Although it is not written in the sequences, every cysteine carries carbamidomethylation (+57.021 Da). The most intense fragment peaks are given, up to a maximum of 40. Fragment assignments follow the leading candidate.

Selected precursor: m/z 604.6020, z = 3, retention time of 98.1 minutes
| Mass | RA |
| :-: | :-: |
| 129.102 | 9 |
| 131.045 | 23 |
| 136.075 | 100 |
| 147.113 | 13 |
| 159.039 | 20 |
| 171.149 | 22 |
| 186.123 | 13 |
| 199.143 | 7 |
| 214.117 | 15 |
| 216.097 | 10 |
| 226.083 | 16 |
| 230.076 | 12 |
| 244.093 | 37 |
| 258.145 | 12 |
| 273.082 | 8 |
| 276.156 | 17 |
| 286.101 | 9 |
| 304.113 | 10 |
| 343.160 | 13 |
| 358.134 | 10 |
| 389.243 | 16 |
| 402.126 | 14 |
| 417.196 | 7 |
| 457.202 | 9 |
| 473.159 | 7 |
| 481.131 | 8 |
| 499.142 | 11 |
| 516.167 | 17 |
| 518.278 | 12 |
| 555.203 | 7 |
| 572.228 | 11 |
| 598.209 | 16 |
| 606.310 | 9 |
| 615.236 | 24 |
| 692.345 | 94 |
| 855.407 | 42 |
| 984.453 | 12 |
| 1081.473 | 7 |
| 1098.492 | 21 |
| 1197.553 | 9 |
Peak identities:
| m/z | ion |
|---|---|
| 147.11 | y1 |
| 276.16 | y2 |
| 389.24 | y3 |
| 518.28 | y4 |
| 692.35 | y6 |
| 855.41 | y7 |
| 984.45 | y8 |
| 1098.49 | y9 |
| 1197.55 | y10 |
| 159.04 | b1 |
| 273.08 | b2 |
| 402.13 | b3 |
| 516.17 | b4 |
| 615.24 | b5 |
| 129.10 | y1-H2O |
| 258.15 | y2-H2O |
| 1081.47 | y9-NH3 |
| 499.14 | b4-NH3 |
| 598.21 | b5-NH3 |
| 131.05 | a1 |
| 171.15 | VV-CO internal |
| 186.12 | NV-CO internal |
| 199.14 | VV internal |
| 214.12 | NV internal |
| 216.10 | NE-CO internal |
| 226.08 | NE-H2O internal |
| 244.09 | NE internal |
| 286.10 | SSE-H2O internal |
| 304.11 | SSE internal |
| 343.16 | ENV internal |
| 358.13 | NEN internal |
| 417.20 | SSEL internal |
| 457.20 | NENV internal |
| 136.08 | Y immonium |
Proposed peptide: [Carbamyl]-DNENVVNEYSSELEK [85%]
Modified residues: carbamylation on the N-terminus
Molecular formula: C74H114N20O33
Explained intensity: 93%
Cleavages seen: 13 of 14
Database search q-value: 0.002
Protein match: Fibrinogen beta chain (FGB, P02675)
Stretches of unproven order: none

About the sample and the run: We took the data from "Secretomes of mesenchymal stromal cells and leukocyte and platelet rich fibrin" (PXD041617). Biological source: Homo sapiens. Digest: trypsin. Spectra from LTQ Orbitrap Elite, fragmentation method HCD.